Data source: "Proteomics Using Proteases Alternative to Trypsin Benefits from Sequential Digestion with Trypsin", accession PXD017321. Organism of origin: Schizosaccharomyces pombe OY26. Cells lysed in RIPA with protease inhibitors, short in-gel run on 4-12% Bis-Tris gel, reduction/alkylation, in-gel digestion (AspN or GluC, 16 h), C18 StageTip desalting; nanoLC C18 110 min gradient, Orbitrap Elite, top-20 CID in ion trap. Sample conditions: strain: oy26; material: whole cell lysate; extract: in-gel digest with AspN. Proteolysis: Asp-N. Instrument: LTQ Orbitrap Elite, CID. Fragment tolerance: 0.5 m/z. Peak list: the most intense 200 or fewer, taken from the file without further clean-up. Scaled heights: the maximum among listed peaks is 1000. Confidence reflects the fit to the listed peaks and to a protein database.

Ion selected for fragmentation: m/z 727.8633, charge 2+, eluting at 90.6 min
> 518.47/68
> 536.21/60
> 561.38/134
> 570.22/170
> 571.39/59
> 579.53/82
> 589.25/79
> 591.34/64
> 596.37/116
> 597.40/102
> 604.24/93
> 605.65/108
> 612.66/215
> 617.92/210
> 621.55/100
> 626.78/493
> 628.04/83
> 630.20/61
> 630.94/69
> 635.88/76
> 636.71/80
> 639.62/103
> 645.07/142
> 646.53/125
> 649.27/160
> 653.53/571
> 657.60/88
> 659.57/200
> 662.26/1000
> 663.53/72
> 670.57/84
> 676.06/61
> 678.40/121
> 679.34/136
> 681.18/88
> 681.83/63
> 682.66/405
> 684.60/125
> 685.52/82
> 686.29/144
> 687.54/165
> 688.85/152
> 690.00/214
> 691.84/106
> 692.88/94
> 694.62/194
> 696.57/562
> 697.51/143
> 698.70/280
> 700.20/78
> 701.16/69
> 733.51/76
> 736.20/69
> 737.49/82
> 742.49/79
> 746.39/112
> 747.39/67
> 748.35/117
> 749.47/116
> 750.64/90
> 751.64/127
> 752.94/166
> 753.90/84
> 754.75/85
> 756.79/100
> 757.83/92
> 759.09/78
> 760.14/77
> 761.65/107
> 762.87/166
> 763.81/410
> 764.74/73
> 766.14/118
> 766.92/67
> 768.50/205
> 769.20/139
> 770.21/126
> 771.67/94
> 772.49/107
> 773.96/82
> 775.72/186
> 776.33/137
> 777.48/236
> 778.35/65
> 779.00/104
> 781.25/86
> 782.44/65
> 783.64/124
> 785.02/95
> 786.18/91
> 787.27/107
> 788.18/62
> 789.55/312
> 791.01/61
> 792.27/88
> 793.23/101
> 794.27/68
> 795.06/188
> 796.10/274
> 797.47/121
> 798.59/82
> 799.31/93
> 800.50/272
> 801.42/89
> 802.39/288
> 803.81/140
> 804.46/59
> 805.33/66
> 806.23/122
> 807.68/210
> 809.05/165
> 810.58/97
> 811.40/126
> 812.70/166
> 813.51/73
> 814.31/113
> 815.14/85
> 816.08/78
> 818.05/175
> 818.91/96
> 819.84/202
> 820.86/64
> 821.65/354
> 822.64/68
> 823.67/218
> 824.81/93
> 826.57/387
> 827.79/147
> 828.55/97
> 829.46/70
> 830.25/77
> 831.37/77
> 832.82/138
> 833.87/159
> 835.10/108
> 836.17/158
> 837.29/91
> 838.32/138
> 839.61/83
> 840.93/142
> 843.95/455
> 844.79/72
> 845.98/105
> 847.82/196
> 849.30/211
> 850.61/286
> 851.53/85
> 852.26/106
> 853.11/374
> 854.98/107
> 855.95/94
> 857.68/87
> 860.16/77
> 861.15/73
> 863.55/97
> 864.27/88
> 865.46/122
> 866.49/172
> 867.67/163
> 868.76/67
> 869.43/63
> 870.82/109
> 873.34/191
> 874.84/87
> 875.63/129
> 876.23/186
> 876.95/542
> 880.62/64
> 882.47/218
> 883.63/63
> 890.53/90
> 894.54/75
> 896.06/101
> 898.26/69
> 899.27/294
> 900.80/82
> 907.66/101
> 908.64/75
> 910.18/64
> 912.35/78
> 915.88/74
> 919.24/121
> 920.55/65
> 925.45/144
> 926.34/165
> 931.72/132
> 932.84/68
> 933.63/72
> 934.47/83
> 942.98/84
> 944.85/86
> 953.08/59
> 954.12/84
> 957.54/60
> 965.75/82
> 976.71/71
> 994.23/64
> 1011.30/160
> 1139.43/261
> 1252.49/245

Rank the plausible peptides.
DYQELM[Oxidation]NTKLAL (98%)

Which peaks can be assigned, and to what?
b4 at 536.21, b10++ at 626.78, b5 at 649.27, b11++ at 662.26, y7 at 806.23, b7 at 910.18, b8-NH3 at 994.23, b8 at 1011.30, b9 at 1139.43, b10 at 1252.49

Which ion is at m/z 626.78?
At m/z 626.78 the ion is b10++, which denotes the first 10 residues (DYQELMNTKL), charge 2+.

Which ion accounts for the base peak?
The peak at m/z 662.26 is assigned to b11++, which represents the first 11 residues (DYQELMNTKLA), charge 2+.

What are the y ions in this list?
y7.

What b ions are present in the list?
b4, b5, b7, b8, b9, b10 and b11.